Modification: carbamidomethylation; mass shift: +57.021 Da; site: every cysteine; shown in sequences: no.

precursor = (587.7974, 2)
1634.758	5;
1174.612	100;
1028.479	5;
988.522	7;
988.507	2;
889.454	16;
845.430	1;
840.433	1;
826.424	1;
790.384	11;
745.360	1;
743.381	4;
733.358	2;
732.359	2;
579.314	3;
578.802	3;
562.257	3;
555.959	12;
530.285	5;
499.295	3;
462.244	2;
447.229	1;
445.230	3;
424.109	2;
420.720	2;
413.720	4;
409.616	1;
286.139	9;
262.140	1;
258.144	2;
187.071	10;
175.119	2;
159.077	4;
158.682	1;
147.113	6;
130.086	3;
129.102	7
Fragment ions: [(129.102, "y1-H2O"), (130.086, "y1-NH3"), (147.113, "y1"), (159.077, "a2"), (187.071, "b2"), (258.144, "a3"), (262.140, "y2"), (286.139, "b3"), (445.230, "y8^2+"), (530.285, "y10^2+"), (733.358, "y6"), (790.384, "y7"), (889.454, "y8"), (988.522, "y9"), (1028.479, "b10")]
Best match: DAVVGRPSMDK 0.98
Theoretical neutral mass: 1173.5812 Da
Precursor mass error: -0.8 ppm
Bond coverage: 7 of 10
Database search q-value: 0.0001
Source protein: Atlastin-3 (ATL3, Q6DD88)
Residues: 528-538
Taxon: Homo sapiens
Neutral mass: 1173.580 Da
Order not fixed by the main ion series: R6-M9

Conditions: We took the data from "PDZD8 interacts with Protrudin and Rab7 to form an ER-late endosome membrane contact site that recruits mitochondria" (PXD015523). The sample under study is from Homo sapiens. Proteolytic enzyme: trypsin. The mass spectrometer was Q Exactive Plus. These are deconvoluted peaks, so an ion of higher charge, the precursor included, can appear at its 1+ m/z.